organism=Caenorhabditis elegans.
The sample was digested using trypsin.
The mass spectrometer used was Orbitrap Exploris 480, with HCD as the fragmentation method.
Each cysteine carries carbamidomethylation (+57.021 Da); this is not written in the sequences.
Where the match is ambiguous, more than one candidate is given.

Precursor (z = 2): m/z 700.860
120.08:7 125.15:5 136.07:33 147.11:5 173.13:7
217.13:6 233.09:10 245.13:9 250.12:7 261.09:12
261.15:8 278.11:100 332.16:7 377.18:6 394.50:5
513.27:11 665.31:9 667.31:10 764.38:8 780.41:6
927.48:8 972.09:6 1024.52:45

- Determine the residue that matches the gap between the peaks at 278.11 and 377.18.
  Subtraction gives 99.07, which matches the residue mass of valine (V) (99.07).

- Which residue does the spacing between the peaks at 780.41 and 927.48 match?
  The two peaks differ by 147.07; this matches phenylalanine (F), residue mass 147.07.

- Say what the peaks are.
  - 147.11: y1
- 261.15: y2
- 667.31: y5
- 780.41: y6
- 927.48: y7
- 1024.52: y8
- 278.11: b2
- 377.18: b3
- 261.09: b2-NH3
- 250.12: a2
- 217.13: internal PF-CO
- 245.13: internal PF
- 665.31: internal PFICF
- 764.38: internal PFICFV
- 120.08: immonium F
- 136.07: immonium Y

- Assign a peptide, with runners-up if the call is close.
  YNVPFICFVNK
How sure: good, 90%

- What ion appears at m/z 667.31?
  Peak m/z 667.31 -> y5: the last 5 residues (CFVNK), charge 1+.